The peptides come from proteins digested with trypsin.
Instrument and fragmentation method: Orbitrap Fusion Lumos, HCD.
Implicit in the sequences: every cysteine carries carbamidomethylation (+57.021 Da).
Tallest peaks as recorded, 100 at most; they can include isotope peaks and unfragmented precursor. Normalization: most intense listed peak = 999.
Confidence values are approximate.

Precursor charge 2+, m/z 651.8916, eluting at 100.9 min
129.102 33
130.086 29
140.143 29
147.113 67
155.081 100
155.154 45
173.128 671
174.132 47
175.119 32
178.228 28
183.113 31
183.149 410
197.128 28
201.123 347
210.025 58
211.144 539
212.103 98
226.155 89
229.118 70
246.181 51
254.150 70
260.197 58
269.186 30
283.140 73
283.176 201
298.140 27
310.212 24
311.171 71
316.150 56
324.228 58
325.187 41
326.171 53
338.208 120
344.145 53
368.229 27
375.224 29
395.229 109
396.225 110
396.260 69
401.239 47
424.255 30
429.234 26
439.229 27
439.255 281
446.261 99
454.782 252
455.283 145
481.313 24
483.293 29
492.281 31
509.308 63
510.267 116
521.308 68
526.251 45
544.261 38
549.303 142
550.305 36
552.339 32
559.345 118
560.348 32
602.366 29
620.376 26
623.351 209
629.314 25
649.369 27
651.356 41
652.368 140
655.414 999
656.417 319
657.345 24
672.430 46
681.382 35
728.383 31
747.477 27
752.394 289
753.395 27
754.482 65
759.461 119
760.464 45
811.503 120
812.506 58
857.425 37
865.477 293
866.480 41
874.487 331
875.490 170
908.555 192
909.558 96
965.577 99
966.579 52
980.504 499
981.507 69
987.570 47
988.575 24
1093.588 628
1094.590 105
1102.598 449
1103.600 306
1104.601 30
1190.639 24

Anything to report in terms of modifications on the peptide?
Yes. Modification list: cyclisation to pyroglutamate on the N-terminus.

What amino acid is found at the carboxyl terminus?
That is lysine (K).

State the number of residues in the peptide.
Peptide length = 13 residues.

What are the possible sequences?
(pyro)-QILGPGVPNALLK
Chance of being right: 99%
Other candidates: none

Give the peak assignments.
129.10: y1-H2O | 130.09: y1-NH3 | 147.11: y1 | 197.13: a2 | 212.10: int(GPG) | 254.15: int(PGV) | 260.20: y2 | 283.14: int(PNA) | 310.21: a3 | 311.17: int(VPN) | 325.19: int(LGPG) | 338.21: b3 | 395.23: b4 | 396.23: int(PNAL) | 454.78: y9++ | 455.28: y9++ iso1 | 483.29: y10++ | 492.28: b5 | 509.31: int(PNALL) | 521.31: a6 | 549.30: b6 | 550.31: b6 iso1 | 655.41: y6 | 656.42: y6 iso1 | 754.48: y7 | 811.50: y8 | 812.51: y8 iso1 | 908.56: y9 | 909.56: y9 iso1 | 965.58: y10 | 966.58: y10 iso1
Likely also present: SLDLDSIIAEVK [z=2] - 201.12: b2 | 246.18: y2 | 316.15: b3 | 375.22: y3 | 429.23: b4 | 446.26: y4 | 544.26: b5 | 559.35: y5 | 672.43: y6 | 759.46: y7 | 874.49: y8 | 987.57: y9 | 1102.60: y10